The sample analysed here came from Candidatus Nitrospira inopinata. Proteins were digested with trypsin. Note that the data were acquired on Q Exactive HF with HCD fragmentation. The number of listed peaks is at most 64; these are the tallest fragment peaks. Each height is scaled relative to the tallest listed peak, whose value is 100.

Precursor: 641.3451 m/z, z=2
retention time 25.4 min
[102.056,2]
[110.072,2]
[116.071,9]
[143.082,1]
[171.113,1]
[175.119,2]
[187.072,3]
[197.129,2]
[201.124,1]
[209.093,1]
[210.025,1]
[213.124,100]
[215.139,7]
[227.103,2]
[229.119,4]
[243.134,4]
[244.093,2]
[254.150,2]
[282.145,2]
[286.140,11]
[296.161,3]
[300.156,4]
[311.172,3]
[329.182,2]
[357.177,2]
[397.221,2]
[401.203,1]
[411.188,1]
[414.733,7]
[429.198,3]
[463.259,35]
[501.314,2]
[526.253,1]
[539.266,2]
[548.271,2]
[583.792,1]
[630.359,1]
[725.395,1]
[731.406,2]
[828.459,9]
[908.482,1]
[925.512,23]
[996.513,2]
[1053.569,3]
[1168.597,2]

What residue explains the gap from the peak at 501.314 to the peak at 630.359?
Here the gap is 129.045, a match for glutamate (E) with its residue mass of 129.043.

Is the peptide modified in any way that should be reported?
Negative.

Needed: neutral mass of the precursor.
1280.676 Da [(m/z − 1.00728) × 2].

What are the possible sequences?
IDGAPPTEVINR, 0.99

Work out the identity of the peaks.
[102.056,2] imm(E)
[110.072,2] ?
[116.071,9] ?
[143.082,1] ?
[171.113,1] ?
[175.119,2] y1
[187.072,3] ?
[197.129,2] ?
[201.124,1] a2
[209.093,1] ?
[210.025,1] ?
[213.124,100] ?
[215.139,7] ?
[227.103,2] ?
[229.119,4] b2
[243.134,4] ?
[244.093,2] int DGA
[254.150,2] ?
[282.145,2] ?
[286.140,11] b3
[296.161,3] int PPT
[300.156,4] ?
[311.172,3] ?
[329.182,2] a4
[357.177,2] b4
[397.221,2] ?
[401.203,1] ?
[411.188,1] ?
[414.733,7] y7^2
[429.198,3] ?
[463.259,35] y8^2
[501.314,2] y4
[526.253,1] ?
[539.266,2] ?
[548.271,2] ?
[583.792,1] ?
[630.359,1] y5
[725.395,1] ?
[731.406,2] y6
[828.459,9] y7
[908.482,1] y8-17
[925.512,23] y8
[996.513,2] ?
[1053.569,3] y10
[1168.597,2] y11

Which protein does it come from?
Dihydrolipoamide acetyltransferase component of pyruvate dehydrogenase complex (NITINOP_0947, A0A0S4KWC8), residues 76 to 87.

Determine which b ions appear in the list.
b2, b3 and b4.